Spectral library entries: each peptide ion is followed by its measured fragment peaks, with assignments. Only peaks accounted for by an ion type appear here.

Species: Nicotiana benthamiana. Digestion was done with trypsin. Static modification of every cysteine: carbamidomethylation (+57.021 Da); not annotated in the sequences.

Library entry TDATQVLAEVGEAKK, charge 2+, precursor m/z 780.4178
217.0790	10	b(2)
288.1190	10	b(3)
357.1750	7	int AEVG
500.2070	6	b(5)-NH3
517.2280	7	b(5)
532.3160	14	y(5)
616.2960	16	b(6)
636.8540	12	y(12)²⁺
672.3810	23	y(13)²⁺
711.3810	9	b(7)-H2O
729.3720	7	b(7)
742.4150	3	y(7)-H2O
760.4180	23	y(7)
772.4170	9	a(8)
800.4160	12	b(8)
831.4600	16	y(8)
944.5440	89	y(9)
1010.5100	13	b(10)-H2O
1043.5940	11	y(10)
1171.6730	12	y(11)
1559.8290	100	parent
ID confidence: high, 99%